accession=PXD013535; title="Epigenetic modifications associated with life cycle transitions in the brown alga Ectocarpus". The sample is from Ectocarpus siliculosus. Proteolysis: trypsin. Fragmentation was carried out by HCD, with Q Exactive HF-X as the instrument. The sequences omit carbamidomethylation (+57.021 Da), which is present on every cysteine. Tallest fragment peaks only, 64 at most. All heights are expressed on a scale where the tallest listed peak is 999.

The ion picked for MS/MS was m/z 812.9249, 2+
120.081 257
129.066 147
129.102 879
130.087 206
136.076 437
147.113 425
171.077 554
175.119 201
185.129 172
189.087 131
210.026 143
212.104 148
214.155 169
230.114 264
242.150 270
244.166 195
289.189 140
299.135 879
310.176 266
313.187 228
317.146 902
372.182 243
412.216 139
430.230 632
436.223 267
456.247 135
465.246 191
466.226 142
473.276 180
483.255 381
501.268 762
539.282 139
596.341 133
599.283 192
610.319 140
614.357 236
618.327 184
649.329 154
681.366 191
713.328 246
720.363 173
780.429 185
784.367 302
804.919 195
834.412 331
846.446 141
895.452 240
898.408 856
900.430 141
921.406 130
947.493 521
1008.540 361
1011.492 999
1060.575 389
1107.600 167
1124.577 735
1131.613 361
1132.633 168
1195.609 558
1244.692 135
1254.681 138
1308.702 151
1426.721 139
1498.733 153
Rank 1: STQLAILNANYM(ox)AAK
ID confidence: 99%
PTMs: oxidation on M12
Calculated monoisotopic mass: 1623.8290 Da
Share of listed intensity explained: 76%
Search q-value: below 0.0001
Measured neutral mass: 1623.835 Da
Residues whose order the peaks leave open: S1-T2
Fragment assignments: 129.102 (y1-H2O); 130.087 (y1-NH3); 136.076 (imm. Y); 147.113 (y1); 171.077 (b2-H2O); 185.129 (int LA); 189.087 (b2); 212.104 (int TQ-H2O); 214.155 (int QL-CO); 230.114 (int TQ); 242.150 (int QL); 289.189 (y3); 299.135 (b3-H2O); 313.187 (int QLA); 317.146 (b3); 412.216 (b4-H2O); 430.230 (b4); 436.223 (y4); 473.276 (a5); 483.255 (b5-H2O); 501.268 (b5); 596.341 (b6-H2O); 599.283 (y5); 614.357 (b6); 649.329 (y6-CH4SO); 713.328 (y6); 784.367 (y7); 834.412 (y8-CH4SO); 898.408 (y8); 947.493 (y9-CH4SO); 1008.540 (b10-H2O); 1011.492 (y9); 1060.575 (y10-CH4SO); 1124.577 (y10); 1131.613 (y11-CH4SO); 1195.609 (y11); 1308.702 (y12)